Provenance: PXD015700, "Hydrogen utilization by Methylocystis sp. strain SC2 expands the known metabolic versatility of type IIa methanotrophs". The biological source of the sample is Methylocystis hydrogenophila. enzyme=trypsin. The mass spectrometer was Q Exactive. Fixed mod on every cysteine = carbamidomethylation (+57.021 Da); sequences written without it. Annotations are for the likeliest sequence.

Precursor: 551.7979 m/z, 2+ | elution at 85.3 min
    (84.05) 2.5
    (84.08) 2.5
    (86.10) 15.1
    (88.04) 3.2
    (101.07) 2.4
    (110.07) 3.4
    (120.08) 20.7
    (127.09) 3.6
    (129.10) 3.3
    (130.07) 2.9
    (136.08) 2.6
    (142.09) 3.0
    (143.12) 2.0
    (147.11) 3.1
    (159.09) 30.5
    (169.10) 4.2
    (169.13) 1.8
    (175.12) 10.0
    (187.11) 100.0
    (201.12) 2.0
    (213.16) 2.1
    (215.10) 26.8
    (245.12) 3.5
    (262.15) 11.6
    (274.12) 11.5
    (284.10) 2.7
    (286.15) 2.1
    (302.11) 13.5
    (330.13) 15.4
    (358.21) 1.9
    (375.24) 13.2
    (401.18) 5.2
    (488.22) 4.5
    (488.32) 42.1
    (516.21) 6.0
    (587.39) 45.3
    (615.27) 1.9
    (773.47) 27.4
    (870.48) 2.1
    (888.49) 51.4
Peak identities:
175.12 → y1
262.15 → y2
375.24 → y3
488.32 → y4
587.39 → y5
773.47 → y6
888.49 → y7
215.10 → b2
330.13 → b3
516.21 → b4
615.27 → b5
245.12 → y2-NH3
358.21 → y3-NH3
870.48 → y7-H2O
88.04 → a1
187.11 → a2
488.22 → a4
201.12 → LS internal
213.16 → VL internal
274.12 → DW-CO internal
286.15 → WV internal
302.11 → DW internal
401.18 → VDW internal
86.10 → imm(L/I)
159.09 → imm(W)
Likeliest peptide: DVDWVLLSR (almost certain)
Modifications: none | Error: -0.6 ppm | Share of listed intensity explained: 88% | Bonds covered: 7 of 8 | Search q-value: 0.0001